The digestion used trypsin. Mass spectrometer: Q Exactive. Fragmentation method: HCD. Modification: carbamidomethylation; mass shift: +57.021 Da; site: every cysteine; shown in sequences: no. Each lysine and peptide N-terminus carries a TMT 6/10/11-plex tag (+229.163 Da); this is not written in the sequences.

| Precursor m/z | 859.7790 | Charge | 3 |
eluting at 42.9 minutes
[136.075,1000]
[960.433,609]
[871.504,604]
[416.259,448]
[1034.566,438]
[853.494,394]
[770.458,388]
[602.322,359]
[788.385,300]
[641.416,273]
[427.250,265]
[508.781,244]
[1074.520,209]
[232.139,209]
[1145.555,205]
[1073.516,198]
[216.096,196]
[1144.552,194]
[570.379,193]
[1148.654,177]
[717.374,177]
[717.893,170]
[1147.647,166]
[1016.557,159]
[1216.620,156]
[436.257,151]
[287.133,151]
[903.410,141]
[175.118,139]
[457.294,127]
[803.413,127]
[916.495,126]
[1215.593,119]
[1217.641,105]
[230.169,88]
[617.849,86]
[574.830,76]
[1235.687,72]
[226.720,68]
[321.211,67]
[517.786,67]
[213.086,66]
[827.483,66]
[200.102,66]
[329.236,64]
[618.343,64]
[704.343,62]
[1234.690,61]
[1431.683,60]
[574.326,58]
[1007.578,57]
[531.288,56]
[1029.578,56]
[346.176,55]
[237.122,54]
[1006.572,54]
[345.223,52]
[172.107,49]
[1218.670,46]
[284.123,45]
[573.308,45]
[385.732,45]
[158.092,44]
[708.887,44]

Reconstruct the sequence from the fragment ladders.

Given a precursor m/z of 859.7790 and a charge of 3+, the neutral mass equals 2576.315 Da.

y ladder (C-terminus first), start = water + proton (19.018):
y1 175.118: +156.100 = R
y2 232.139: +57.021 = G
y3 345.223: +113.084 = L/I
y4 416.259: +71.036 = A
y5 531.288: +115.029 = D
y6 602.322: +71.034 = A
y? 788.385: +186.063 = a gap that fits W, or A + D, or E + G (order open)
y? 903.410: +115.025 = D
y? 960.433: +57.023 = G
y? 1073.516: +113.083 = L/I
y? 1144.552: +71.036 = A
y? 1215.593: +71.041 = A
Step from the last y ion to MH+: 1361.73 = a gap of unknown composition

The b ladder begins at 1.007 (a proton) and is read from the N-terminus:
b1 329.236: +328.229 = V with the terminal +229.16
b2 457.294: +128.058 = Q
b3 570.379: +113.085 = L/I
b4 641.416: +71.037 = A
b5 770.458: +129.042 = E
b6 871.504: +101.046 = T
b7 1034.566: +163.062 = Y
b8 1147.647: +113.081 = L/I
b9 1234.690: +87.043 = S

Between the cleavages of b 1234.690 and y 1215.593, by the precursor mass: 128.05 = Q

Reading, N- to C-terminus: VQLAETYLSQAALGD[gap 186.063]ADALGR (unresolved stretches are given as masses). L stands for leucine or isoleucine, which have the same mass.

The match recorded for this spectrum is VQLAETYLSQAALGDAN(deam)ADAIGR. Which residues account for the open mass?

186.063 Da is AN(deam), whose residues add up to 186.064.
Whole peptide: calculated 2576.329 Da, measured 2576.315.

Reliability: near certain, 99%
Explained peaks: 136.075 (immonium Y), 158.092 (y1-NH3), 172.107 (int(QA-CO)), 175.118 (y1), 200.102 (int(QA)), 216.096 (int(SQ)), 230.169 (intact tag), 232.139 (y2), 287.133 (int(SQA)), 329.236 (b1), 345.223 (y3), 416.259 (y4), 457.294 (b2), 531.288 (y5), 570.379 (b3), 602.322 (y6), 641.416 (b4), 770.458 (b5), 788.385 (y8), 853.494 (b6-H2O), 871.504 (b6), 903.410 (y9), 960.433 (y10), 1006.572 (a7), 1007.578 (a7 13C), 1016.557 (b7-H2O), 1034.566 (b7), 1073.516 (y11), 1074.520 (y11 13C), 1144.552 (y12), 1145.555 (y12 13C), 1147.647 (b8), 1148.654 (b8 13C), 1215.593 (y13), 1234.690 (b9), 1235.687 (b9 13C)